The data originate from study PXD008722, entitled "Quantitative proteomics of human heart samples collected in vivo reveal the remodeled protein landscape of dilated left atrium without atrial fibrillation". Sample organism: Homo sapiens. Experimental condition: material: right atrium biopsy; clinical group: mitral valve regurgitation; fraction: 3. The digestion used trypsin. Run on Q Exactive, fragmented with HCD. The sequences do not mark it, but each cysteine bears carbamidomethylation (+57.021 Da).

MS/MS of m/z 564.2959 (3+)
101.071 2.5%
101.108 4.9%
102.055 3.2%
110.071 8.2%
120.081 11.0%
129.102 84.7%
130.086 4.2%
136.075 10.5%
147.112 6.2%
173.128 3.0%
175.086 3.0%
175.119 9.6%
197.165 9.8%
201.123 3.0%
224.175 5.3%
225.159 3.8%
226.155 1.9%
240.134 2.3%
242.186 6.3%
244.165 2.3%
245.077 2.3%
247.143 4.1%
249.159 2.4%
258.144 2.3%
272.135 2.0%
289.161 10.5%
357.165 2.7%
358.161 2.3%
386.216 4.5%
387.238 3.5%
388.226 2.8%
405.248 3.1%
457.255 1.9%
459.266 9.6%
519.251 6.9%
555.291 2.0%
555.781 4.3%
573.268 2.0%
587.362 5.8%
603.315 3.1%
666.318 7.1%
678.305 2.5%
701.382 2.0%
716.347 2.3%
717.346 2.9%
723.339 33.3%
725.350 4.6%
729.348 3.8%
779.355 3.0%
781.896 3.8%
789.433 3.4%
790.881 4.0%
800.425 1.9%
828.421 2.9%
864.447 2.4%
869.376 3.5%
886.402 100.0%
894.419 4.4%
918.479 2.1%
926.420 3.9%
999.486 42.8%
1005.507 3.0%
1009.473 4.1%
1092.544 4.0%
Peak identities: a1 at 101.108, E immonium at 102.055, y1 at 175.119, b2-H2O at 224.175, b2-NH3 at 225.159, b2 at 242.186, y2-NH3 at 272.135, y2 at 289.161, y3 at 388.226, y4 at 459.266, y5 at 587.362, y10++ at 603.315, y12-H2O++ at 716.347, y12++ at 725.350, y13++ at 781.896, y6 at 789.433, y7 at 918.479, y8 at 1005.507, y9 at 1092.544
Best hit: KLEDLSSEW[+15.9949]KAVNR (probable)
Elemental formula: C73H119N21O25
Bonds covered: 12 of 13
Precursor neutral mass: 1689.866 Da
Order not fixed by the main ion series: E3-D4